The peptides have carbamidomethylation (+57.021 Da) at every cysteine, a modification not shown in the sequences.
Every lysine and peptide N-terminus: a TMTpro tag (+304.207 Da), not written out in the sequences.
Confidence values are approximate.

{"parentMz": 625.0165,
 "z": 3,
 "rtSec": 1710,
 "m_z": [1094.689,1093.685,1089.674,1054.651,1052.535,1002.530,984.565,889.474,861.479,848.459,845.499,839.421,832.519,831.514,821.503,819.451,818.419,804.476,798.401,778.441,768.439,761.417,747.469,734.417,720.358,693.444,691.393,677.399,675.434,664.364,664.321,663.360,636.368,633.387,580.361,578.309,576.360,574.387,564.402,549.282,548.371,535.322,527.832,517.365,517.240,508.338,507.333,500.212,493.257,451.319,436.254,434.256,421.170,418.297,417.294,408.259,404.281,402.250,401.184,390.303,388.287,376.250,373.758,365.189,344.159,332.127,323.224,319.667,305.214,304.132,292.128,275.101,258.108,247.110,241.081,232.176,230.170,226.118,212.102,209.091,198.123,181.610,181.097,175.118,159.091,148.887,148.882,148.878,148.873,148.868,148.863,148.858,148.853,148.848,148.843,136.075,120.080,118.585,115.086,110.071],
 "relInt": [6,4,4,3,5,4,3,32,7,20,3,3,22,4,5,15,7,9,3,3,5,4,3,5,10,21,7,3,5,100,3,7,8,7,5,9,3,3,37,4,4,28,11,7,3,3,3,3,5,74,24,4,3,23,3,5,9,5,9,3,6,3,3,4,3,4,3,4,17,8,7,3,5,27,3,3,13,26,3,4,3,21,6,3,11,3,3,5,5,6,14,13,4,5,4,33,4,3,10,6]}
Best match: MVEPQYQELK - very high
Chemical formula: C72[13C]14H139N15[15N]4O24S
Calculated monoisotopic mass: 1872.0312 Da
Share of listed intensity explained: 50%
Bond coverage: 9 of 9
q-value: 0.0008
Precursor neutral mass: 1872.028 Da
Assigned peaks: 136.075 Imm-Y, 198.123 int(PQ-CO), 226.118 int(PQ), 258.108 int(QE), 292.128 int(QY), 305.214 intact tag, 402.250 y4-H2O(2+), 408.259 a1, 421.170 int(YQE), 436.254 b1, 451.319 y1, 517.240 int(PQYQ), 535.322 b2, 564.402 y2, 636.368 a3, 664.364 b3, 675.434 y3-H2O, 693.444 y3, 761.417 b4, 804.476 y4-NH3, 821.503 y4, 861.479 a5, 889.474 b5, 984.565 y5, 1052.535 b6

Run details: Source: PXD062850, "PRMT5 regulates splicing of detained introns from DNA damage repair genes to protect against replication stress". Source species: Homo sapiens. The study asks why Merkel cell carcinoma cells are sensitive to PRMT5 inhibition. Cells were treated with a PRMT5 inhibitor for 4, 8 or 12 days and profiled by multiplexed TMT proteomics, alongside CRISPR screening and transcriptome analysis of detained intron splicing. Urea lysis, reduction and alkylation, chloroform-methanol precipitation, LysC/trypsin digestion, TMT labelling, basic pH reversed-phase fractionation (96 concatenated to 24, 12 analysed), LC-MS/MS on Orbitrap Eclipse. The sample: material: Merkel cell carcinoma cells. The digest was prepared with trypsin. MS/MS on Orbitrap Eclipse, fragmentation by HCD.